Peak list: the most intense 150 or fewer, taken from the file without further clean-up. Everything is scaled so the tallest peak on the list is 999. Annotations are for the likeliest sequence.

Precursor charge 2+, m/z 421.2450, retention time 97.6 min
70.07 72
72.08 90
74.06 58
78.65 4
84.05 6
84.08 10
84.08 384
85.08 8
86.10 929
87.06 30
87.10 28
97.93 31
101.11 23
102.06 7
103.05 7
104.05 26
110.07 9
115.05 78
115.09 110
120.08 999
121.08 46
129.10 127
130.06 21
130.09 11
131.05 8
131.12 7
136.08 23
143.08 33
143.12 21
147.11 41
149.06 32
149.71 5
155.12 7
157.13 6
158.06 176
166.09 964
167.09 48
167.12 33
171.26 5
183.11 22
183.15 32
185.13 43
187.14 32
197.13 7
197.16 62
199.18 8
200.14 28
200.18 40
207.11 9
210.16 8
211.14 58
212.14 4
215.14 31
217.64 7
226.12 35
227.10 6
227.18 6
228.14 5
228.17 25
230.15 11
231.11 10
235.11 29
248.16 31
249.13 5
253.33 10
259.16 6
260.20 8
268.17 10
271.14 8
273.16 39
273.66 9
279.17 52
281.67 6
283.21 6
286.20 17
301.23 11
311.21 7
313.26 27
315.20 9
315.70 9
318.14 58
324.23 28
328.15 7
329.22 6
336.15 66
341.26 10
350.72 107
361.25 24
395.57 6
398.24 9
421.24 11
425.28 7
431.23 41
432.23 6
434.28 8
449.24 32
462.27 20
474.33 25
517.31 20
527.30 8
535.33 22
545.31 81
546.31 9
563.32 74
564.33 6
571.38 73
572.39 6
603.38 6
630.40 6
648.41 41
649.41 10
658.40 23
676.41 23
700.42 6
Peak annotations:
mz,ion
72.08,immonium V
74.06,immonium T
84.08,immonium K-NH3
85.08,immonium K-NH3 isotope
86.10,immonium L/I
87.10,immonium L/I isotope
101.11,a1
120.08,immonium F
121.08,immonium F isotope
166.09,y1
167.09,y1 isotope
187.14,int(TL-CO)
197.13,int(TL-H2O)
200.18,a2
207.11,int(SF-CO)
210.16,b2-H2O
211.14,b2-NH3
215.14,int(TL)
228.17,b2
235.11,int(SF)
273.16,b5-H2O^2+
273.66,b5-H2O^2+ isotope
279.17,y2
315.20,b3
318.14,int(SFT-H2O)
336.15,int(SFT)
434.28,a4
449.24,int(SFTL)
462.27,b4
535.33,a5
545.31,b5-H2O
546.31,b5-H2O isotope
563.32,b5
648.41,a6
649.41,a6 isotope
658.40,b6-H2O
676.41,b6
Rank 1: KVSFTLF [0.85]
Modified residues: none
Chemical formula: C42H64N8O10
Calculated monoisotopic mass: 840.4745 Da
Error: +1.1 ppm
Cleavages seen: 5 of 6
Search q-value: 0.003
Protein: Uncharacterized protein (NEMVEDRAFT_v1g142064, A7T1P5)
Protein positions: 55-61
Measured neutral mass: 840.475 Da
Order not fixed by the main ion series: K1-V2

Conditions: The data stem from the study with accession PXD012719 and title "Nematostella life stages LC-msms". Source organism: Nematostella vectensis. Digestion was done with trypsin. These are HCD spectra acquired on Q Exactive.